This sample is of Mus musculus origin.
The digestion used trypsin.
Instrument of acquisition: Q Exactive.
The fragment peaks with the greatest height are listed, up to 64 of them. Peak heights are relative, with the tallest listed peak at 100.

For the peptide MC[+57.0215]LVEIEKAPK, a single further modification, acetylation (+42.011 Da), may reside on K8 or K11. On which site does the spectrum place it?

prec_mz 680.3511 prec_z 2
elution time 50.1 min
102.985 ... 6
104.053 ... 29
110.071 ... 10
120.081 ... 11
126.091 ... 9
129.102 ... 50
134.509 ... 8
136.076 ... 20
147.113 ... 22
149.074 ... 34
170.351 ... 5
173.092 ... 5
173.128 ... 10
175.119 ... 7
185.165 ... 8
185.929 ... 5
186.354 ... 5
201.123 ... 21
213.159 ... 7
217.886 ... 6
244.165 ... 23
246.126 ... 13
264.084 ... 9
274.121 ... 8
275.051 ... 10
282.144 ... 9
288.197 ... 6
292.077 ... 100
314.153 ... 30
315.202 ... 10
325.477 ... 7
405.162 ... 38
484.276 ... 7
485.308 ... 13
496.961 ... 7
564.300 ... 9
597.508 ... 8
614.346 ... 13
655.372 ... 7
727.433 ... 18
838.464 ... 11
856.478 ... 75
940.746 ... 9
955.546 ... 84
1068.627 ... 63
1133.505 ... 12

K8 carries the modification: MC[+57.0215]LVEIEK[+42.0106]APK. Ion(s) y1 at 147.113, y2 at 244.165 and y3 at 315.202: match for K8, no match for K11.

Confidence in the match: almost certain
Fragment matches: imm(M) at 104.053, imm(K(ac)-NH3) at 126.091, y1-H2O at 129.102, y1 at 147.113, int(LV-CO) at 185.165, int(LV) at 213.159, y2 at 244.165, int(C[+57.0215]L-CO) at 246.126, a2 at 264.084, int(C[+57.0215]L) at 274.121, b2 at 292.077, y3 at 315.202, b3 at 405.162, int(IEK[+42.0106]A) at 484.276, y4 at 485.308, y5 at 614.346, y6 at 727.433, y7-H2O at 838.464, y7 at 856.478, y8 at 955.546, y9 at 1068.627